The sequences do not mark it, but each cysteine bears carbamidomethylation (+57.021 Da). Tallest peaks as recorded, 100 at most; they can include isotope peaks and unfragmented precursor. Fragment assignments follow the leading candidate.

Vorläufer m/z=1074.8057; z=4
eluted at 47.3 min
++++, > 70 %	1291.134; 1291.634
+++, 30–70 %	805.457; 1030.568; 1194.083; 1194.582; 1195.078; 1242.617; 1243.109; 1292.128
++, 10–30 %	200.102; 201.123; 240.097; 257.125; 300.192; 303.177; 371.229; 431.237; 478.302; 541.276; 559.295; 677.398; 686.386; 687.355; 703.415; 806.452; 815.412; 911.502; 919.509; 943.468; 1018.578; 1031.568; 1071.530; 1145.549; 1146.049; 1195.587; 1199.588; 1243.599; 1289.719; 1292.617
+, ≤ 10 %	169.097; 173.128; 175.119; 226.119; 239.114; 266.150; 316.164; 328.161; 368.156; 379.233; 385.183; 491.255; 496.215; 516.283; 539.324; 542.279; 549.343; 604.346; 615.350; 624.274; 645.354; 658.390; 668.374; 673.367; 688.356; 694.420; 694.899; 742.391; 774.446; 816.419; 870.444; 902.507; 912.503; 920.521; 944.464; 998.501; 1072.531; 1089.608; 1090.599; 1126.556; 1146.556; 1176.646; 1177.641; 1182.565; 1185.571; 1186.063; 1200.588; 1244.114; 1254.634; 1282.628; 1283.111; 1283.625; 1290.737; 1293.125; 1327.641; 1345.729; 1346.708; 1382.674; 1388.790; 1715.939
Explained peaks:
int AP: 169.097
a2: 173.128
y1: 175.119
int AQ: 200.102
b2: 201.123
int PQ: 226.119
int QQ: 257.125
int PPA: 266.150
b3: 300.192
y2: 303.177
int PAF: 316.164
int AQQ: 328.161
b4: 371.229
int PPAL: 379.233
int QQQ: 385.183
y3: 431.237
int PPALV: 478.302
b6: 539.324
int PAFPQ: 541.276
int PAFPQ isotope: 542.279
int PPALVA: 549.343
y4: 559.295
int PQPPAL: 604.346
a7: 658.390
b7-H2O: 668.374
b7: 686.386
y5: 687.355
y5 isotope: 688.356
y6: 815.412
y6 isotope: 816.419
b9: 911.502
b9 isotope: 912.503
y7: 943.468
y7 isotope: 944.464
y8: 1071.530
y8 isotope: 1072.531
y18^2+: 1145.549
y18^2+ isotope: 1146.049
y18^2+ 2nd isotope: 1146.556
b12: 1176.646
b12 isotope: 1177.641
y9-NH3: 1182.565
y19-NH3^2+: 1185.571
y19-NH3^2+ isotope: 1186.063
y19^2+: 1194.083
y19^2+ isotope: 1194.582
y19^2+ 2nd isotope: 1195.078
y19^2+ 3rd isotope: 1195.587
y9: 1199.588
y9 isotope: 1200.588
y20^2+: 1242.617
y20^2+ isotope: 1243.109
y21-NH3^2+: 1282.628
b13: 1289.719
y21^2+: 1291.134
y21^2+ isotope: 1291.634
y21^2+ 2nd isotope: 1292.128
y10: 1327.641
b14: 1388.790
b17: 1715.939
Hits:
  SLVAPAFPQPPALVAQQPPPPPQQQQQQQQQQQQQQQR, probability 99%
Mods: none; Cleavages seen: 23 of 37; Source protein: CUGBP Elav-like family member 3 (CELF3, Q5SZQ8); Protein's organism: Homo sapiens

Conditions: The analysed material came from Homo sapiens. Fragmentation mode: HCD.